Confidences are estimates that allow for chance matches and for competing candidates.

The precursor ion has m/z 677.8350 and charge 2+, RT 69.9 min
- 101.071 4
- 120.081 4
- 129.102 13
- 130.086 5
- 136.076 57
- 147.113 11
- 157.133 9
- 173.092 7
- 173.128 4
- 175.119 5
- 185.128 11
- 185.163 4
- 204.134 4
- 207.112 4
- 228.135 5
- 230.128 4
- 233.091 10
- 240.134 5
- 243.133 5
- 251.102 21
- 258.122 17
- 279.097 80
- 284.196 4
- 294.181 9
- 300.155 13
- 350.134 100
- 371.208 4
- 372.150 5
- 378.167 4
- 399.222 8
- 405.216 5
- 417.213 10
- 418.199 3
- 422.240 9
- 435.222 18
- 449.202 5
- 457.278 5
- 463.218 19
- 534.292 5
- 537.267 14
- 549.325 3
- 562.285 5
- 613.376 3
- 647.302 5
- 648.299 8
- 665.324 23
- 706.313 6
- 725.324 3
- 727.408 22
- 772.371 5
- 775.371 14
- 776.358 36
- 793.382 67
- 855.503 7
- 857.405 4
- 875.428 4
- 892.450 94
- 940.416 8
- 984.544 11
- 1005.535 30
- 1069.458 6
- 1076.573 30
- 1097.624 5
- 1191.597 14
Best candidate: YDALVQQDQFK
Assignment confidence: 99%
Mods: none | Chemical formula: C61H91N15O20 | Calculated monoisotopic mass: 1353.6565 Da | Share of listed intensity explained: 80% | Bonds covered: 10 of 10 | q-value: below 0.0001 | Precursor neutral mass: 1353.655 Da | Order not shown by the fragments: none
Peak labels: Q immonium = 101.071, F immonium = 120.081, y1-H2O = 129.102, y1-NH3 = 130.086, Y immonium = 136.076, y1 = 147.113, int(AL-CO) = 157.133, int(AL) = 185.128, int(VQ) = 228.135, a2 = 251.102, b2 = 279.097, int(ALV) = 284.196, y2 = 294.181, int(DAL) = 300.155, b3 = 350.134, int(QQD) = 372.150, int(DALV) = 399.222, y3-NH3 = 405.216, y3 = 422.240, a4 = 435.222, b4 = 463.218, a5 = 534.292, y4 = 537.267, b5 = 562.285, y5-NH3 = 648.299, y5 = 665.324, y6-H2O = 775.371, y6-NH3 = 776.358, y6 = 793.382, y7-NH3 = 875.428, y7 = 892.450, y8 = 1005.535, y9 = 1076.573, y10 = 1191.597

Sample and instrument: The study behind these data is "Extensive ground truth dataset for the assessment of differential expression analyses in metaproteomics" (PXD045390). Proteins were proteolysed with trypsin. Instrument = Orbitrap Exploris 480; fragmentation = HCD.